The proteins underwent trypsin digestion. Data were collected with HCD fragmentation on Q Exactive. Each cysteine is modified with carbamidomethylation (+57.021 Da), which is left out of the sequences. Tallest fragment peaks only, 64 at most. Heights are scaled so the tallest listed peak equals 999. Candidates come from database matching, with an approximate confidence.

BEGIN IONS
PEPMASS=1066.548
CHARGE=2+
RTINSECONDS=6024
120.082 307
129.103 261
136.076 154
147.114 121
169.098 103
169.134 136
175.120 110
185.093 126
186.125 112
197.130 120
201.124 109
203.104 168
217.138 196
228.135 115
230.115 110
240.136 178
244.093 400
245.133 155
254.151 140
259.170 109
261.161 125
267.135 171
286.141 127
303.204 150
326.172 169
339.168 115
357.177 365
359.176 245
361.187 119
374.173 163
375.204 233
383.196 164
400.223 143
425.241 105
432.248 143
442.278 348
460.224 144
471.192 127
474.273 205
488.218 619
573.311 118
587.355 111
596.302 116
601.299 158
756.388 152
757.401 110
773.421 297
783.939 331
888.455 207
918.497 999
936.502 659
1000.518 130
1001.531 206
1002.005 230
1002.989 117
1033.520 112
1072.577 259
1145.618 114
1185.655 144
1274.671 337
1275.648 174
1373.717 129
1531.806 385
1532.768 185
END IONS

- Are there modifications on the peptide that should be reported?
  None.

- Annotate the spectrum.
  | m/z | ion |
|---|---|
| 120.082 | Imm-F |
| 129.103 | y(1)-H2O |
| 147.114 | y(1) |
| 217.138 | a(2) |
| 245.133 | b(2) |
| 286.141 | EGV internal |
| 303.204 | y(3) |
| 339.168 | LNE-H2O internal |
| 357.177 | LNE internal |
| 359.176 | b(3) |
| 374.173 | PEF internal |
| 432.248 | y(4) |
| 460.224 | a(4) |
| 471.192 | b(4)-NH3 |
| 488.218 | b(4) |
| 573.311 | y(10)++ |
| 601.299 | b(5) |
| 757.401 | y(14)-H2O++ |
| 918.497 | y(8) |
| 1145.618 | y(10) |
| 1274.671 | y(11) |
| 1373.717 | y(12) |
| 1531.806 | y(14) |

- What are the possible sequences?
  MLNEIGTVENIPEFIEGVK [99%]